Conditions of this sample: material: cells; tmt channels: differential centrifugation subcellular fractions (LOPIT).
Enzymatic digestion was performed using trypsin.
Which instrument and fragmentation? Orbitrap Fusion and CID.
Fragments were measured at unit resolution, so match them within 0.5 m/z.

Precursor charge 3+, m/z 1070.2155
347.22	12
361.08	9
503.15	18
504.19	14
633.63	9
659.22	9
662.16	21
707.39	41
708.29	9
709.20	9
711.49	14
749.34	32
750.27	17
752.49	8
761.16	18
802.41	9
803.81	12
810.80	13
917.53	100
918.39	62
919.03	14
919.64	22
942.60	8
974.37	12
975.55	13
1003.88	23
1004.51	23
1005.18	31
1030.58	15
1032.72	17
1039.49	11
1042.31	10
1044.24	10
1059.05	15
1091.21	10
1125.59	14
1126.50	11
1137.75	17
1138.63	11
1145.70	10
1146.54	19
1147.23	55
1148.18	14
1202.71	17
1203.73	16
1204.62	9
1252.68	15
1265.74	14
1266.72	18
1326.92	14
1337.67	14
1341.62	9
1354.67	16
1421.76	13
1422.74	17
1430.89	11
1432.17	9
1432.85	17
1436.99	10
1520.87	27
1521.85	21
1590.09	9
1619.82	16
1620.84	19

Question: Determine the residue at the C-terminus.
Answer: Arginine, R.

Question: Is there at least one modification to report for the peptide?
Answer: Yes, record a TMT 6/10/11-plex tag on the N-terminus and carbamidomethylation on C14.

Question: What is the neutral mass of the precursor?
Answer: 3207.625 Da, calculated as (m/z − 1.00728) × 3.

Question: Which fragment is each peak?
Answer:
y3: 347.22
b1: 361.08
y7: 707.39
y7 iso1: 708.29
b5: 749.34
b5 iso1: 750.27
y9: 917.53
y9 iso1: 918.39
b7: 974.37
b16 2+: 1003.88
y10: 1030.58
b17 2+: 1032.72
b19-H2O 2+ or b8: 1137.75
y11: 1145.70
b19 2+: 1146.54
y12: 1202.71
b9: 1265.74
b11: 1421.76
b25-H2O 2+: 1422.74
b12: 1520.87
b12 iso1: 1521.85
b13: 1619.82
b13 iso1: 1620.84

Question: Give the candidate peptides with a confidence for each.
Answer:
* [TMT6plex]-MTEGTPQYQGVVVC[Carbamidomethyl]NLGDLPLGFGVTAR (almost certain, 99%)

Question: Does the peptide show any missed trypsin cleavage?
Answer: Zero missed sites.

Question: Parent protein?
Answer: 60S ribosome subunit biogenesis protein NIP7 homolog (PAPYR_4302, A0ABQ8UL82), residues 121 to 148.